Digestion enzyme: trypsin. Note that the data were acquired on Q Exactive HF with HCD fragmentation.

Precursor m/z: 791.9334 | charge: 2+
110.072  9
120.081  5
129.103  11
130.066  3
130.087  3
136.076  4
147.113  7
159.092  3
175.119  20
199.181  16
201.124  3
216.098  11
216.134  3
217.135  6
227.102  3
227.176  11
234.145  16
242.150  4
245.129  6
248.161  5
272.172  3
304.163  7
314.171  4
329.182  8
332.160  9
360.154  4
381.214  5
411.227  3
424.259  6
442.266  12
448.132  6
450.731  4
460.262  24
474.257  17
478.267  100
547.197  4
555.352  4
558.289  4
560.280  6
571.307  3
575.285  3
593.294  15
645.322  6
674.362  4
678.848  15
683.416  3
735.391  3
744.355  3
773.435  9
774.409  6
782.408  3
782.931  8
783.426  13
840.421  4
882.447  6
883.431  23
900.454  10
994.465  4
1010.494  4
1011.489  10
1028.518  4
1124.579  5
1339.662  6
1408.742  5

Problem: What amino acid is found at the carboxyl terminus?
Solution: Arginine (R)

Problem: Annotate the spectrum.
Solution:
- 460.262: y(3)
- 883.431: y(7)-NH3
- 175.119: y(1)
- 199.181: a(2)
- 678.848: y(11) 2+
- 783.426: precursor-NH3 2+
- 442.266: b(4)
- 216.098: int SQ
- 227.176: b(2)
- 900.454: y(7)
- 1011.489: y(8)-NH3
- 329.182: int ISQ
- 782.931: precursor-H2O 2+
- 304.163: y(2)
- 882.447: y(7)-H2O
- 424.259: b(4)-H2O
- 1339.662: y(11)-NH3
- 1124.579: y(9)-NH3
- 1408.742: b(12)
- 555.352: b(5)
- 674.362: y(5)
- 1028.518: y(8)
- 1010.494: y(8)-H2O
- 450.731: y(7) 2+
- 242.150: int QI
- 735.391: y(12) 2+
- 575.285: y(4)
- 683.416: b(6)
- 571.307: y(9) 2+
- 227.102: int PE
- 201.124: int IS

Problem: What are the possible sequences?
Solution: LISQIQPEVDRER
Assignment confidence: very strong, 99%
Lower-ranked matches: none found

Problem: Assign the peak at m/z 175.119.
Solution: The identity of the m/z 175.119 peak is y(1): the last residue (R), charge 1+.